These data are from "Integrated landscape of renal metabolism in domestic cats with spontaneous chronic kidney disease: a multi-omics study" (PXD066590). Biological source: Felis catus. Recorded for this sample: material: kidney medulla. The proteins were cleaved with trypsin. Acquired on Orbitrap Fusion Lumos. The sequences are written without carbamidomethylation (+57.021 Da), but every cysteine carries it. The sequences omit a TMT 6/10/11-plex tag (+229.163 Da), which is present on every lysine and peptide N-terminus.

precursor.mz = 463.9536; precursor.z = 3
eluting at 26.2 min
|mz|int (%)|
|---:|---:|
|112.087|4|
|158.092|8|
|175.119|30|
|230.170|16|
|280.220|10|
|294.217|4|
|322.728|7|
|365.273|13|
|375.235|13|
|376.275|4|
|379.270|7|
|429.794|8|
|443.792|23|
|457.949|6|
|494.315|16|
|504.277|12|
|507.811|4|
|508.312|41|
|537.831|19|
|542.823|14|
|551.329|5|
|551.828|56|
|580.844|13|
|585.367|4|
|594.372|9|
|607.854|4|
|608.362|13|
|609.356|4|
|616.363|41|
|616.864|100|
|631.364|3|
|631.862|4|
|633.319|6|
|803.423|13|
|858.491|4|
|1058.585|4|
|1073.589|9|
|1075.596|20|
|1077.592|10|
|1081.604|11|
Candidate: KGIEESLR (confidence 99%)
Chemical formula: C55[13C]8H110N14[15N]2O18
Calculated monoisotopic mass: 1388.8393 Da
Backbone bonds with an ion: 7 of 7
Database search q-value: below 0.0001
Protein's organism: Felis catus
Precursor neutral mass: 1388.839 Da
Marked peaks:
| m/z | ion |
|---|---|
| 551.83 | b6++ |
| 508.31 | b5++ |
| 175.12 | y1 |
| 443.79 | b4++ |
| 230.17 | whole tag |
| 542.82 | b6-H2O++ |
| 375.24 | y3 |
| 803.42 | y7 |
| 504.28 | y4 |
| 158.09 | y1-NH3 |
| 379.27 | b3++ |
| 322.73 | b2++ |
| 633.32 | y5 |
| 457.95 | prec-H2O+++ |
| 112.09 | imm(R-NH3) |
| 294.22 | b1++ |